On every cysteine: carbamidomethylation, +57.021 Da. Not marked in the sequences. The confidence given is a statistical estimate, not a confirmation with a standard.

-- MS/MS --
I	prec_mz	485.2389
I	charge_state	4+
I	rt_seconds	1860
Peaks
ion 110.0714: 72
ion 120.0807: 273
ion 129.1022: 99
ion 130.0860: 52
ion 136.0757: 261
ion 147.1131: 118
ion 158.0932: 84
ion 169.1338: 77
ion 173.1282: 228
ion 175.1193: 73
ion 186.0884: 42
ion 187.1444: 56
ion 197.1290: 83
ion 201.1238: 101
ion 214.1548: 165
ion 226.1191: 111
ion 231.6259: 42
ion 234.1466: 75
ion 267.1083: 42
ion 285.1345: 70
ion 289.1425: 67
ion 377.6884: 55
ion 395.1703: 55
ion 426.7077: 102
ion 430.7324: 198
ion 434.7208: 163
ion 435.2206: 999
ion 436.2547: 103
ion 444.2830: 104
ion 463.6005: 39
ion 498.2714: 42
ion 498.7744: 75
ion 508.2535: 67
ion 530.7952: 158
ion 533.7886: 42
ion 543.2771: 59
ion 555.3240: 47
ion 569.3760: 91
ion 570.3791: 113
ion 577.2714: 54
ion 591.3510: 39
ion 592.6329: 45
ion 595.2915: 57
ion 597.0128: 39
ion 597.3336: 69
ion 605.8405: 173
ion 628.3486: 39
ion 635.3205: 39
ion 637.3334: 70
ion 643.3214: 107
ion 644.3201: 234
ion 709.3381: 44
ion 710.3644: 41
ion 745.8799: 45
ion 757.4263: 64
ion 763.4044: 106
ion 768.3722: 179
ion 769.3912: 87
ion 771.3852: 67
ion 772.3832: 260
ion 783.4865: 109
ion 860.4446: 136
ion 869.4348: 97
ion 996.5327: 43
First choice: YFHATEEPRPTDFLSK (prob. 0.90)
Modified residues: none
Cleavages seen: 5 of 15
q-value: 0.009
Neutral mass: 1936.926 Da
Assignments:
Imm-H: 110.0714
Imm-F: 120.0807
y1-H2O: 129.1022
y1-NH3: 130.0860
Imm-Y: 136.0757
y1: 147.1131
y2: 234.1466
y9²⁺: 530.7952
y14³⁺: 543.2771
y13²⁺: 745.8799
Apparently also in the isolation window: EHQISPGDFPSLK/3 at m/z 485.58, with b2 267.1083, b3 395.1703, y4 444.2830, b4 508.2535, y5 591.3510, y7 763.4044

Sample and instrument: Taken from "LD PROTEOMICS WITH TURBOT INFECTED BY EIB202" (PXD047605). In terms of species, the sample is from Scophthalmus maximus. Experimental condition: material: liver lipid droplets; time: 48 hours post-injection; treatment: PBS injection (control). Proteins were digested with trypsin. Fragmentation was carried out by HCD, with Q Exactive HF as the instrument.